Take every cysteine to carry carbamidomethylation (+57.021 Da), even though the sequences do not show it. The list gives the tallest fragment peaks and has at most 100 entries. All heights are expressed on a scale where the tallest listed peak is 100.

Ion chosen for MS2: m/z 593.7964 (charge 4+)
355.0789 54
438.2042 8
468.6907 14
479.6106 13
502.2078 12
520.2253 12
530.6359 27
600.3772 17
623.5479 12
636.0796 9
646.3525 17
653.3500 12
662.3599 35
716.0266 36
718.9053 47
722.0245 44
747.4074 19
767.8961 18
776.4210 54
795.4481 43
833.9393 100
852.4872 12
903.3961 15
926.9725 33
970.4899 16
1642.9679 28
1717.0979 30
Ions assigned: y5 = 600.3772 | y11^2 = 662.3599 | y12^2 +L = 718.9053 | y12^3 = 479.6106 | y13^2 +D = 776.4210 | y14^2 +D = 833.9393 | y15^2 +W = 926.9725 | y16^2 +S = 970.4899 | y18^3 +HS = 722.0245 | b5 = 520.2253 | b8^2 +WDD = 468.6907 | y11-18^2 = 653.3500 | y13-17^2 = 767.8961 | b5-18 = 502.2078
Candidate: HAHSSWDDLSLRDHDRPLSK
Est. probability: 0.90
Modifications: none
Monoisotopic mass: 2371.1418 Da
Backbone bonds with an ion: 8 of 19
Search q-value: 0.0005
Measured neutral mass: 2371.156 Da

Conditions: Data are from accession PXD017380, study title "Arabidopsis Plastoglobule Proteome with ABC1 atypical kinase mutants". The sample was taken from Arabidopsis thaliana. Conditions of this sample: strain: Col-0; time: 2.5 weeks growth; medium: soil, 16 hour photoperiod. Digestion enzyme: trypsin. What were the spectra measured on? Q Exactive.